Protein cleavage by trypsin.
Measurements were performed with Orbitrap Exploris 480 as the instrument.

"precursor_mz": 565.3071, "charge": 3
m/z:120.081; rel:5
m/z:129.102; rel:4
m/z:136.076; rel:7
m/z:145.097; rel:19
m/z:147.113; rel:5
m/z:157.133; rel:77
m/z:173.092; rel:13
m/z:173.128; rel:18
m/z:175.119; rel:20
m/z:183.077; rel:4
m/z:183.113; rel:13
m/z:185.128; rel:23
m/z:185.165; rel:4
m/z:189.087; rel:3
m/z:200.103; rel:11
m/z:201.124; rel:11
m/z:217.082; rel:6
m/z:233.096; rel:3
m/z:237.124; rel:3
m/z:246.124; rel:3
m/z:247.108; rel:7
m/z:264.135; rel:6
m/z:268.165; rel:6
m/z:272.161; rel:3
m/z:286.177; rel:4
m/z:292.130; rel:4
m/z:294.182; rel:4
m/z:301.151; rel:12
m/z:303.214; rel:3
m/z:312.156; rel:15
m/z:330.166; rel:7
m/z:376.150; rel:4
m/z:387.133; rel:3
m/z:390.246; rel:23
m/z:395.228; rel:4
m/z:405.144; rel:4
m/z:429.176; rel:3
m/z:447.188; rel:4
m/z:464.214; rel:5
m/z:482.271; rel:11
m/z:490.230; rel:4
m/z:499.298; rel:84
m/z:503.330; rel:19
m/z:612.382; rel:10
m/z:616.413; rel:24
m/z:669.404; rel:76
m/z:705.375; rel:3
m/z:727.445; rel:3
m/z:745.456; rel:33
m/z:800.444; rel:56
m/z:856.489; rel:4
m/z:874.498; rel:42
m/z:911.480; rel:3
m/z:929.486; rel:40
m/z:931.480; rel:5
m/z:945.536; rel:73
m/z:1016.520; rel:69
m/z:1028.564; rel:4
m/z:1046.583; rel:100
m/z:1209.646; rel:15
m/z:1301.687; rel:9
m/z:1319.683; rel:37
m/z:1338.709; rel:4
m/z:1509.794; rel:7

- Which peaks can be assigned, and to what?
  136.076 immonium Y, 145.097 int(TA-CO), 157.133 a2+, 173.092 int(TA), 173.128 int(IS-CO), 175.119 y1+, 183.113 int(IS-H2O), 185.128 b2+, 200.103 int(AQ), 201.124 int(IS), 264.135 int(QY-CO), 268.165 b3-H2O+, 286.177 b3+, 292.130 int(QY), 301.151 int(TAQ), 303.214 y2+, 390.246 y3+, 464.214 int(TAQY), 503.330 y4+, 616.413 y5+, 727.445 y6-H2O+, 745.456 y6+, 856.489 y7-H2O+, 874.498 y7+, 945.536 y8+, 1028.564 y9-H2O+, 1046.583 y9+, 1209.646 y10+, 1319.683 y11-H2O+, 1509.794 y13+

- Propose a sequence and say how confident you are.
  AITAQYTAEELISKR - very high

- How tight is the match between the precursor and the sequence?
  That is an error of -3.1 ppm, since the calculated m/z is 565.3088.

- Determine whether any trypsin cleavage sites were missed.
  No cut occurred after K14, so the count is 1.

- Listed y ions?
  y1, y2, y3, y4, y5, y6, y7, y8, y9, y10 and y13.